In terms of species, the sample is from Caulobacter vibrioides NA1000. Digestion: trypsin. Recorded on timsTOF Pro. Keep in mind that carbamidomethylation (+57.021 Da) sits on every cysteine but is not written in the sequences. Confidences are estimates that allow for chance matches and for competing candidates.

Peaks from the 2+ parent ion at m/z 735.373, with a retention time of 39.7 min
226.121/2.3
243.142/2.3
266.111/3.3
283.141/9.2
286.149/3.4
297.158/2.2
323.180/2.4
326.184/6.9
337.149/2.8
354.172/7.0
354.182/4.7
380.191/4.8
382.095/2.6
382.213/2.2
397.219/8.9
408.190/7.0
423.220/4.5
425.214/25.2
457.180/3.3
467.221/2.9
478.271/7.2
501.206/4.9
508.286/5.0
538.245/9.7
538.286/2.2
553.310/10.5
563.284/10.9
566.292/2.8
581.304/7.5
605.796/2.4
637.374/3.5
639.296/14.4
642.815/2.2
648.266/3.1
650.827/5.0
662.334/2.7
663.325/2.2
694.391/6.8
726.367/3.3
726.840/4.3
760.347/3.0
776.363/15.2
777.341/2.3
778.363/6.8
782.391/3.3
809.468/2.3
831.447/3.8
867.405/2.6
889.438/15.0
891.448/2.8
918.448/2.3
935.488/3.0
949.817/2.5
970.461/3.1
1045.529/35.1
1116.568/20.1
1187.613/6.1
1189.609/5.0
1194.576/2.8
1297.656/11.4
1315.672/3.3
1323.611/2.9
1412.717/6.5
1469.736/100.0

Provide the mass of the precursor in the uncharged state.
1468.731 Da [(m/z − 1.00728) × 2].

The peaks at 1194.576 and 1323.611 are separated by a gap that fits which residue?
The distance between the peaks is 129.035, which fits the residue mass of glutamate (E), 129.043.

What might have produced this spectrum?
GPQAAGVIHTDFEK, probability 99%

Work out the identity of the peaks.
266.111 b3-NH3; 283.141 b3; 297.158 internal PQA; 326.184 a4; 337.149 b4-NH3; 354.182 b4; 397.219 a5; 408.190 b5-NH3; 423.220 y3; 425.214 b5; 467.221 internal IHTD; 501.206 internal HTDF; 538.245 y4; 553.310 a7; 563.284 b7-H2O; 581.304 b7; 639.296 y5; 694.391 b8; 726.367 prec-H2O++; 776.363 y6; 831.447 b9; 889.438 y7; 1045.529 y9; 1116.568 y10; 1187.613 y11; 1194.576 b12; 1297.656 y12-H2O; 1315.672 y12; 1323.611 b13; 1412.717 y13; 1469.736 prec

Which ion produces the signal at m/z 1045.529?
The m/z 1045.529 peak is y9, meaning the last 9 residues (GVIHTDFEK), charge 1+.

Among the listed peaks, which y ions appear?
y3, y4, y5, y6, y7, y9, y10, y11, y12 and y13.

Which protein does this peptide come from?
Ribosome-binding ATPase YchF (ychF, A0A0H3C709), residues 304 to 317.

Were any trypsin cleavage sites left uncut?
None were missed.